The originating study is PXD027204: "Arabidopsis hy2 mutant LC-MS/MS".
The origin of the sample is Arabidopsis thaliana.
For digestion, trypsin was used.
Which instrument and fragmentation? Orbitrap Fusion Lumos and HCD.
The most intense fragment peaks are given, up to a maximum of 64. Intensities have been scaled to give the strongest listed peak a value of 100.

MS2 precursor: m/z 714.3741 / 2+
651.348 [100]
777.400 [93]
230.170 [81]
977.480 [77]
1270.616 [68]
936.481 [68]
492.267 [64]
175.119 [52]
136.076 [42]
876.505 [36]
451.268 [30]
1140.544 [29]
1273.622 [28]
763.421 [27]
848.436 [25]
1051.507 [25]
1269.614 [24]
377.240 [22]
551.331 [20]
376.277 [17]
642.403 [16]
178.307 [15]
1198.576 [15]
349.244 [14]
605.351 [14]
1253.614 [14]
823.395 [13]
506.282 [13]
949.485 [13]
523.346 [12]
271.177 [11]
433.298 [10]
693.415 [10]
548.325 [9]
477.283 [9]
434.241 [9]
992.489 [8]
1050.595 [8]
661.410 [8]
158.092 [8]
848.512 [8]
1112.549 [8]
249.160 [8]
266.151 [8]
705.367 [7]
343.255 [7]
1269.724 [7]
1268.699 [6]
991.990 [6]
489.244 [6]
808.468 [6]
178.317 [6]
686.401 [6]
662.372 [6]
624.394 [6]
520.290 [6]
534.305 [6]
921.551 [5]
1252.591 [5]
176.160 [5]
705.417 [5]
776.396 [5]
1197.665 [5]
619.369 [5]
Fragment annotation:
175.119: y1+ +R
451.268: y3+ +YL
651.348: y5+ +AE
823.395: y7+ +GD
936.481: y8+ +L
1051.507: y9+ +D
377.240: b1+ +[+229.1629]-F
492.267: b2+ +D
605.351: b3+ +L
662.372: b4+ +G
777.400: b5+ +D
848.436: b6+ +A
977.480: b7+ +E
1140.544: b8+ +Y
158.092: y1-NH3+
271.177: y2-NH3+
434.241: y3-NH3+
349.244: a1+
949.485: a7+
1112.549: a8+
705.367: prec-H2O++
136.076: imm(Y)
230.170: whole tag
Best hit: [+229.1629]-FDLGDAEYLR (confident)
Modified residues: a TMT 6/10/11-plex tag on the N-terminus | Molecular formula: C62[13C]4H99N14[15N]O20 | Calculated mass: 1426.7295 Da | Error: +2.9 ppm | Backbone bonds with an ion: 9 of 9 | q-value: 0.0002 | Neutral mass: 1426.734 Da